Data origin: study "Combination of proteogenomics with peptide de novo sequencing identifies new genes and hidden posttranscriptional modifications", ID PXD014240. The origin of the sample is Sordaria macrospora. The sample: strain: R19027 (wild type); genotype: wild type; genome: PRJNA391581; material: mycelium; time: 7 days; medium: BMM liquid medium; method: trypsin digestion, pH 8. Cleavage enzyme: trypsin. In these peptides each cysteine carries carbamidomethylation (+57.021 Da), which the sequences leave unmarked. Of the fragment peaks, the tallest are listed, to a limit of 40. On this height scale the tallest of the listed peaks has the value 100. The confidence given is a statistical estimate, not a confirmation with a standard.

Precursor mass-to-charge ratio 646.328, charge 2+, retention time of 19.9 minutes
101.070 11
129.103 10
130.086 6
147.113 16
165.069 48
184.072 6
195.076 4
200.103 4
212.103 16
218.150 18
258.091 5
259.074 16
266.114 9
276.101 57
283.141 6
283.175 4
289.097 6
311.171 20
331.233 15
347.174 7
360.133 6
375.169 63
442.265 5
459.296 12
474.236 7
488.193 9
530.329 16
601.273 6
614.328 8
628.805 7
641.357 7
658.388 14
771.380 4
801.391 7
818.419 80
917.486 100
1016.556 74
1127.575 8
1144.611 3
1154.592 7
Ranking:
  M[Oxidation]QVVCQAQLAK, probability 99%
PTMs: oxidation on M1
Formula: C53H94N16O17S2
Theoretical neutral mass: 1290.6424 Da
Share of listed intensity explained: 85%
Organism: Sordaria macrospora
Residues whose order the peaks leave open: none
Peak assignments: 101.070 Imm-Q, 129.103 y1-18, 130.086 y1-17, 147.113 y1, 200.103 internal QA, 212.103 b2-64, 218.150 y2, 258.091 b2-18, 259.074 b2-17, 276.101 b2, 289.097 internal CQ, 311.171 b3-64, 331.233 y3, 347.174 a3, 360.133 internal CQA, 375.169 b3, 442.265 y4-17, 459.296 y4, 474.236 b4, 488.193 internal CQAQ, 530.329 y5, 614.328 precursor-64^2+, 641.357 y6-17, 658.388 y6, 801.391 y7-17, 818.419 y7, 917.486 y8, 1016.556 y9, 1144.611 y10